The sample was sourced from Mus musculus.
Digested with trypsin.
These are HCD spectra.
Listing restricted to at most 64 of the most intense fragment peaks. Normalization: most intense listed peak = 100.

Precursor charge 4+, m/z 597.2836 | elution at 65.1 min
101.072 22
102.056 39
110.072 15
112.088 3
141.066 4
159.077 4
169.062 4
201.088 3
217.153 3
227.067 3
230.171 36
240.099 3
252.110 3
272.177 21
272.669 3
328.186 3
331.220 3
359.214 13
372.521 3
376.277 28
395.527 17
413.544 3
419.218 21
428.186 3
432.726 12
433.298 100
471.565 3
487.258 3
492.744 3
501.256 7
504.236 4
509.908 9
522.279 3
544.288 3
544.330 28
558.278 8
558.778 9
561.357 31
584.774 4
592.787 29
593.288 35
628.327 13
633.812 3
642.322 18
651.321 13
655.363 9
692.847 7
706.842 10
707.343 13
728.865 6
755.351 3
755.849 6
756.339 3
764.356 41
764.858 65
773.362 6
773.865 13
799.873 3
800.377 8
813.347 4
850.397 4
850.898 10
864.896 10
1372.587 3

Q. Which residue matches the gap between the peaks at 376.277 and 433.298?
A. The spacing comes out at 57.021. That corresponds to glycine (G), residue mass 57.021.

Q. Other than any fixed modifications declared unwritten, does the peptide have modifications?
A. Yes: a TMT 6/10/11-plex tag on the N-terminus, phosphorylation on S8 and a TMT 6/10/11-plex tag on K16.

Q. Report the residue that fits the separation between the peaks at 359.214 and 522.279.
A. Observed 163.065, residue mass 163.063, matched to tyrosine (Y).

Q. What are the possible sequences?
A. {"[TMT6plex]-EYEGRHNS[Phospho]VEDAEQGK[TMT6plex]": 0.99}

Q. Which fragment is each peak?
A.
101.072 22 Imm-Q
102.056 39 Imm-E
110.072 15 Imm-H
112.088 3 Imm-R-NH3
141.066 4 ?
159.077 4 ?
169.062 4 ?
201.088 3 int(AE)
217.153 3 y2 2+
227.067 3 ?
230.171 36 tag ion
240.099 3 ?
252.110 3 int(HN)
272.177 21 ?
272.669 3 y3-NH3 2+
328.186 3 ?
331.220 3 a1
359.214 13 b1
372.521 3 b7 3+
376.277 28 y1
395.527 17 ?
413.544 3 ?
419.218 21 ?
428.186 3 b8 3+
432.726 12 b5 2+
433.298 100 y2
471.565 3 ?
487.258 3 ?
492.744 3 b6-NH3 2+
501.256 7 b6 2+
504.236 4 ?
509.908 9 ?
522.279 3 b2
544.288 3 ?
544.330 28 y3-NH3
558.278 8 b7 2+
558.778 9 b7 2+ iso1
561.357 31 y3
584.774 4 ?
592.787 29 precursor-H2O 4+
593.288 35 ?
628.327 13 ?
633.812 3 ?
642.322 18 b9-H3PO4 2+
651.321 13 b3
655.363 9 ?
692.847 7 ?
706.842 10 b10-H3PO4 2+
707.343 13 b10-H3PO4 2+ iso1
728.865 6 ?
755.351 3 ?
755.849 6 ?
756.339 3 ?
764.356 41 b11-H3PO4 2+
764.858 65 b11-H3PO4 2+ iso1
773.362 6 ?
773.865 13 ?
799.873 3 b12-H3PO4 2+
800.377 8 ?
813.347 4 b11 2+
850.397 4 ?
850.898 10 ?
864.896 10 ?
1372.587 3 ?